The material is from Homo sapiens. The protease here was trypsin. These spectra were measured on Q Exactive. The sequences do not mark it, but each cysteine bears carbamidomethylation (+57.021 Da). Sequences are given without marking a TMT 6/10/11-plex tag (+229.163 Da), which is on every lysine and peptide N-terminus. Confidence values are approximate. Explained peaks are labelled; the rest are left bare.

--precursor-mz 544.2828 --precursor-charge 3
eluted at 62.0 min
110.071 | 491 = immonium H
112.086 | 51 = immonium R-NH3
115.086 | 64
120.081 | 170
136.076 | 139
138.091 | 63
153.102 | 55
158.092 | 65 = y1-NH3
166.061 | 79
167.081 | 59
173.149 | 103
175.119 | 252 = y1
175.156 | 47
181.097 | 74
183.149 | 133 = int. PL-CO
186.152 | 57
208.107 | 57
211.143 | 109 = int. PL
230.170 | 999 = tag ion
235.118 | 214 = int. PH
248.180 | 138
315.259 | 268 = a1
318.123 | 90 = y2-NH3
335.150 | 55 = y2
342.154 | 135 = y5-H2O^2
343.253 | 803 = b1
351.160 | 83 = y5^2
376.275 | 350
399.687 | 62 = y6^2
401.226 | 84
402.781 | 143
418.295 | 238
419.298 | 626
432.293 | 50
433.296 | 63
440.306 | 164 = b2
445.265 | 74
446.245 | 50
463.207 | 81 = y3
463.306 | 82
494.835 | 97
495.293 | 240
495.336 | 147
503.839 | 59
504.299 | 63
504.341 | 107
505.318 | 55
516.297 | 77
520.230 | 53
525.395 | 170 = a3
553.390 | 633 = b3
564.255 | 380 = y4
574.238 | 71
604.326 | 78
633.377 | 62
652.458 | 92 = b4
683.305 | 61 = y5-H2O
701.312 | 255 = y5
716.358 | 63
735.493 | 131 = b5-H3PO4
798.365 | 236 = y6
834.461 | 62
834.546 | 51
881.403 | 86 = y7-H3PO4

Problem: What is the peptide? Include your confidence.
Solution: LPLVT[+79.9663]PHTQCR
Estimated probability: 0.99
Could also be: none

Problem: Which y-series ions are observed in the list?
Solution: y1, y2, y3, y4, y5 and y6.

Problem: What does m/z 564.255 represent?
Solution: m/z 564.255 is identified as y4, representing the last 4 residues (TQCR), charge 1+.

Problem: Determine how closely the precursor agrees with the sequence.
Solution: Theoretical m/z = 544.2828, thus error = 0.0 ppm.